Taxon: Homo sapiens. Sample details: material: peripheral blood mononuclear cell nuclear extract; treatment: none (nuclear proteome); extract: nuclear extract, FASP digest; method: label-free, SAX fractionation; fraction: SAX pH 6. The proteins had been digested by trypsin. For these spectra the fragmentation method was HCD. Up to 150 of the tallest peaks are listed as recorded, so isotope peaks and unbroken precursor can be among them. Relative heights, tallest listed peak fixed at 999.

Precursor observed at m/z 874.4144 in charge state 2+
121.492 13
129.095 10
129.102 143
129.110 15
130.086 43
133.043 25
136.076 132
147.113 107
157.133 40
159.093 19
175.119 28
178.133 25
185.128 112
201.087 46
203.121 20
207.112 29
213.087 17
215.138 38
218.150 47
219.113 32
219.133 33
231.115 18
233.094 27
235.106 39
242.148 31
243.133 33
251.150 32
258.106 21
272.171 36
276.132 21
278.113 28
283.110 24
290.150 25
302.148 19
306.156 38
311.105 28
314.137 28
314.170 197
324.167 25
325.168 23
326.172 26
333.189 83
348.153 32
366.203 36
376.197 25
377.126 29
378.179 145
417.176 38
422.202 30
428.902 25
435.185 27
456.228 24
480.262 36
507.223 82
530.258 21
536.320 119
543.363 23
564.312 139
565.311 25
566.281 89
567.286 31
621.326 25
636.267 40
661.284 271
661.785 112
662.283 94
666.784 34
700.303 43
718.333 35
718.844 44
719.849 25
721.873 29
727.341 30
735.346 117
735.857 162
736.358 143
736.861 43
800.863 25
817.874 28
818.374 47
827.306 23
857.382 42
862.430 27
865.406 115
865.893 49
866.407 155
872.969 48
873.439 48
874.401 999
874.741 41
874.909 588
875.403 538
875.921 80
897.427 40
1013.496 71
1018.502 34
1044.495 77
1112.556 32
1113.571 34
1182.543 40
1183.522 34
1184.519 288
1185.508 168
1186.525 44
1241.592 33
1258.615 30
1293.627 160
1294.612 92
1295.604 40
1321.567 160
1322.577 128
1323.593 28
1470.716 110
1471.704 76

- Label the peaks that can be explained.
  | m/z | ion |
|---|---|
| 147.11 | y1 |
| 218.15 | y2 |
| 378.18 | y3 |
| 507.22 | y4 |
| 636.27 | y5 |
| 735.35 | y6 |
| 1184.52 | y10 |
| 1321.57 | y11 |
| 661.28 | y11 2+ |
| 817.87 | y14 2+ |
| 185.13 | b2 |
| 314.17 | b3 |
| 564.31 | b5 |
| 621.33 | b6 |
| 866.41 | b8 |
| 1013.50 | b9 |
| 1112.56 | b10 |
| 1241.59 | b11 |
| 129.10 | y1-H2O |
| 130.09 | y1-NH3 |
| 157.13 | a2 |
| 536.32 | a5 |
| 865.41 | prec-H2O 2+ |
| 865.89 | prec-NH3 2+ |
| 201.09 | AE internal |
| 215.14 | EL-CO internal |
| 243.13 | EL internal |
| 251.15 | LH internal |
| 133.04 | immonium C(cam) |
| 565.31 | b5 isotope |
| 661.79 | y11 2+ isotope |
| 662.28 | y11 2+ 2nd isotope |
| 818.37 | y14 2+ isotope |
| 1322.58 | y11 isotope |

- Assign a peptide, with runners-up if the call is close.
  LAELHGNMFVEEC(cam)AK, very strong